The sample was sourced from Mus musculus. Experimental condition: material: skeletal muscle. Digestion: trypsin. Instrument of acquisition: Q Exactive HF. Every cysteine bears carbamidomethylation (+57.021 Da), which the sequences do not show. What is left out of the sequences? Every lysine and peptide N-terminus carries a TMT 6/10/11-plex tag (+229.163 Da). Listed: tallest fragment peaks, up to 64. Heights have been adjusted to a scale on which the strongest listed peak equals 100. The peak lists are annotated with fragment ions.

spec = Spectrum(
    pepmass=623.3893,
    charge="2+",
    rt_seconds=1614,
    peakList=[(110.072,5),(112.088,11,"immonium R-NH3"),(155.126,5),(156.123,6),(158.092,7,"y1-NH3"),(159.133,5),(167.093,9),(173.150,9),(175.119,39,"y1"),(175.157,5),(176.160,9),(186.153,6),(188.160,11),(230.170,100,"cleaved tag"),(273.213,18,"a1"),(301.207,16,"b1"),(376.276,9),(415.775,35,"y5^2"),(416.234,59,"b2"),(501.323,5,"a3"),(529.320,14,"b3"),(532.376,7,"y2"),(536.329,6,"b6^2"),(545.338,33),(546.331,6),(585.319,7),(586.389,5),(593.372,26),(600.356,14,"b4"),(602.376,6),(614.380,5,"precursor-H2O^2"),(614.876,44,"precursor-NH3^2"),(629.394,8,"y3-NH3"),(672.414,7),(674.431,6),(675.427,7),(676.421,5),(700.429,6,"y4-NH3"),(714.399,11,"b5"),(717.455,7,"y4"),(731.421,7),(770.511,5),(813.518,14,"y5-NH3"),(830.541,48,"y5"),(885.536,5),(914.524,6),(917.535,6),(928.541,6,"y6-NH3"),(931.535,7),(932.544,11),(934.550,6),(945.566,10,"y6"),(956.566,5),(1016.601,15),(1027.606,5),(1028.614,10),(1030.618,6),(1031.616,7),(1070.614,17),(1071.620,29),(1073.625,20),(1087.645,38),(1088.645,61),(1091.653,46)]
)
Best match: ADLANKR
Probability: 0.99
Elemental formula: C48[13C]8H98N14[15N]2O15
Monoisotopic mass: 1244.7607 Da
Explained intensity: 49%
Cleavages seen: 6 of 6
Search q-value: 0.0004
Measured neutral mass: 1244.764 Da
Order not shown by the fragments: none